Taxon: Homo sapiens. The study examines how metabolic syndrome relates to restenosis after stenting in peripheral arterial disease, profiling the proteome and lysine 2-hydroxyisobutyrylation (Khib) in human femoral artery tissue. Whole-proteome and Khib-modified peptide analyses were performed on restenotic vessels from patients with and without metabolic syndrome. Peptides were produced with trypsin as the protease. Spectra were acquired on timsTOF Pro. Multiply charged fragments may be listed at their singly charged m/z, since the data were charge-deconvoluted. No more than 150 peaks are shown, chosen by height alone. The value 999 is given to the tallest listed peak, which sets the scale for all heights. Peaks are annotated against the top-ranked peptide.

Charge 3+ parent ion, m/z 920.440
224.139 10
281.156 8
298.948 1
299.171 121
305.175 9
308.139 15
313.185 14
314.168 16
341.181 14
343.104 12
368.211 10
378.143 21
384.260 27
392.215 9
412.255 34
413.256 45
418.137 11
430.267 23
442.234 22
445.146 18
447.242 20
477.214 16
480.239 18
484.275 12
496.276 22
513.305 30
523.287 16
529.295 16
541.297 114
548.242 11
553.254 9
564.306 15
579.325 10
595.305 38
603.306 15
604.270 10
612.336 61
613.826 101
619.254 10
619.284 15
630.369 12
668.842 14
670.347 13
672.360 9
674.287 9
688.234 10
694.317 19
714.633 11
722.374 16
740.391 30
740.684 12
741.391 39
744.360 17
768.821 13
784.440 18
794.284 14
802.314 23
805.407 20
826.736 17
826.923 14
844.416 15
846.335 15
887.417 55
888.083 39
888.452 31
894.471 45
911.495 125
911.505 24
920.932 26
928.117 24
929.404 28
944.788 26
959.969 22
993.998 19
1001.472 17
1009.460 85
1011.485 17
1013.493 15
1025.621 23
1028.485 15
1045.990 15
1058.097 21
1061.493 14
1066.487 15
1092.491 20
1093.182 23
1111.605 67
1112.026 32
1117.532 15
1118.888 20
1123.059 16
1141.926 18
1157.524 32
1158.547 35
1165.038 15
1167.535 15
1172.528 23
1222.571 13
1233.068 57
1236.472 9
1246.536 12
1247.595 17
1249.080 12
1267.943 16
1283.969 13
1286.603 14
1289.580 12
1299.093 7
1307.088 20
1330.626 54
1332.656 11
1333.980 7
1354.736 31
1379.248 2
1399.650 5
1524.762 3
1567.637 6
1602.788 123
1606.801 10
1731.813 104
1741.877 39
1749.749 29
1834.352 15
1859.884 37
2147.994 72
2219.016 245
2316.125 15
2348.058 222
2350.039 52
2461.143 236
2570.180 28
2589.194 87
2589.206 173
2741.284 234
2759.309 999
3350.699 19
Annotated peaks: 670.347 -> y6, 392.215 -> y7²⁺, 911.495 -> y8, 1111.605 -> y10, 613.826 -> y11²⁺, 1354.736 -> y12, 1602.788 -> y14, 1731.813 -> y15, 1859.884 -> y16, 2147.994 -> y18, 2219.016 -> y19, 2348.058 -> y20, 2461.143 -> y21, 2589.194 -> y22, 1330.626 -> y23²⁺, 887.417 -> y23³⁺, 299.171 -> b3, 412.255 -> b4, 541.297 -> b5, 612.336 -> b6, 740.391 -> b7, 1028.485 -> b9, 1157.524 -> b10, 1749.749 -> b15, 1307.088 -> b23²⁺, 894.471 -> y8-NH3, 447.242 -> y8-H2O²⁺, 744.360 -> y13-H2O²⁺, 1001.472 -> y17-H2O²⁺, 1222.571 -> y21-NH3²⁺, 1286.603 -> y22-NH3²⁺, 281.156 -> b3-H2O, 523.287 -> b5-H2O, 595.305 -> b6-NH3, 722.374 -> b7-H2O, 384.260 -> a4, 513.305 -> a5, 2759.309 -> parent, 313.185 -> internal AQL, 418.137 -> internal C(+57.02)QE, 442.234 -> internal AQLE
Leading candidate: VAQLEAQC(+57.02)QEPC(+47.98)KDTVQIHDITGK, probability 90%
Molecular formula: C113H187N33O43S2 | Explained intensity: 61% | Bonds covered: 18 of 23 | Stretches of unproven order: P11-C12, H19-G23